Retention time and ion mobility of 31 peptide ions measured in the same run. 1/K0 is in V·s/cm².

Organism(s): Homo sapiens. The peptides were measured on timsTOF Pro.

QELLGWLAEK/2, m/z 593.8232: 73.2 min, 1/K0 0.928
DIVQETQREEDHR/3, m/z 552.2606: 26.0 min, 1/K0 0.800
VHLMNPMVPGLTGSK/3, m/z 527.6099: 58.3 min, 1/K0 0.791
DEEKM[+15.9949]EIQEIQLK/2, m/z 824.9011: 44.5 min, 1/K0 1.101
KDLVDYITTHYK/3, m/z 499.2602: 53.6 min, 1/K0 0.818
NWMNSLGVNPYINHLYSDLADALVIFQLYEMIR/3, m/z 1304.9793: 114.5 min, 1/K0 1.175
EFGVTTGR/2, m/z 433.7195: 29.3 min, 1/K0 0.798
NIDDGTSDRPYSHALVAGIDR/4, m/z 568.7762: 47.3 min, 1/K0 0.885
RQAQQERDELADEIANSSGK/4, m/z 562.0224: 34.7 min, 1/K0 0.844
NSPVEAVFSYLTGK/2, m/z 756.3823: 98.5 min, 1/K0 0.995
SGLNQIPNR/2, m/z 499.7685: 28.6 min, 1/K0 0.807
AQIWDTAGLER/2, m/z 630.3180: 55.1 min, 1/K0 0.912
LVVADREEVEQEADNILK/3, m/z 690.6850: 66.0 min, 1/K0 0.967
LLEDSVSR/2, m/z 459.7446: 29.9 min, 1/K0 0.806
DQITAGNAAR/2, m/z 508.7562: 19.3 min, 1/K0 0.826
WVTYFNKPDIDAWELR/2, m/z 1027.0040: 80.4 min, 1/K0 1.202
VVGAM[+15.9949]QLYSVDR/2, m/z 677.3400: 45.0 min, 1/K0 0.947
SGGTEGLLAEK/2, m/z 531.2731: 32.3 min, 1/K0 0.835
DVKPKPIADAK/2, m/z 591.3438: 17.3 min, 1/K0 0.918
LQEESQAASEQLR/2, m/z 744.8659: 30.5 min, 1/K0 0.962
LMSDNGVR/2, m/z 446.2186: 21.2 min, 1/K0 0.812
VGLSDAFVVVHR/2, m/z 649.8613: 59.8 min, 1/K0 0.990
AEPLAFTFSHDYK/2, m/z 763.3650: 56.2 min, 1/K0 1.075
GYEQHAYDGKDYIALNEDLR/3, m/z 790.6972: 51.8 min, 1/K0 0.933
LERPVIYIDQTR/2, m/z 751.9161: 46.4 min, 1/K0 1.017
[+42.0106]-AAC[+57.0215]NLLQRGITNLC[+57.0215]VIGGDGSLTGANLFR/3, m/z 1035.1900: 90.4 min, 1/K0 1.048
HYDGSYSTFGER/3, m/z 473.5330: 29.8 min, 1/K0 0.785
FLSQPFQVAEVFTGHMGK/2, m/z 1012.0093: 85.2 min, 1/K0 1.164
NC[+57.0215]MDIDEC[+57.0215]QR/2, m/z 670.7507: 29.4 min, 1/K0 0.919
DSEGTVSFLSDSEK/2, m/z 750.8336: 52.6 min, 1/K0 1.017
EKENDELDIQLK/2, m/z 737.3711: 43.4 min, 1/K0 0.999